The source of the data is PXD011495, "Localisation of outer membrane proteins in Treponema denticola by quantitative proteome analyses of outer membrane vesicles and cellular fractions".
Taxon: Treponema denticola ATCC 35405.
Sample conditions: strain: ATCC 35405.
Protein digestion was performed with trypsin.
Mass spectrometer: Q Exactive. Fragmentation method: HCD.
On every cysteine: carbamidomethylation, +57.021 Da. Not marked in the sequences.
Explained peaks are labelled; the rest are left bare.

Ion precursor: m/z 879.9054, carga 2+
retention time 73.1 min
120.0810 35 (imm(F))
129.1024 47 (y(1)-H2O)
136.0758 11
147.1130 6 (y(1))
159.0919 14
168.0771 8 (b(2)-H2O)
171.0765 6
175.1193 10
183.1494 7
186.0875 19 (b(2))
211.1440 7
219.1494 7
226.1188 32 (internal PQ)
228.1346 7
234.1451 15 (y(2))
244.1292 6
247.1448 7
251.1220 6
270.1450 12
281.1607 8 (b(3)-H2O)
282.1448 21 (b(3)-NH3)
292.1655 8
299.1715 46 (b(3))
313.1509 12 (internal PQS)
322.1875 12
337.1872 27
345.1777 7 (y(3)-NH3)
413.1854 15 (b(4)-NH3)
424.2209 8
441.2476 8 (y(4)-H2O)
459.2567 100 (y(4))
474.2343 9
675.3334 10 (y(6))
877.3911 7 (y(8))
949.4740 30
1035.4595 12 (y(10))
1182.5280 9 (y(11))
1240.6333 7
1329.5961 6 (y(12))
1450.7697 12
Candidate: QGLMFFSASDTDPQSK
P(correct): 99%
Alternative assignments: n/a
Modified residues: none; Chemical formula: C76H115N19O27S; Monoisotopic mass: 1757.7931 Da; Error: +1.8 ppm; Matched intensity: 66%; Cleavages seen: 10 of 15; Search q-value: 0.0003; Source protein: Lipoprotein, putative (TDE_0117, Q73RH1); Residues: 46-61; Residues whose order the peaks leave open: Q1-G2, S7-A8, S9-D10, T11-D12, P13-Q14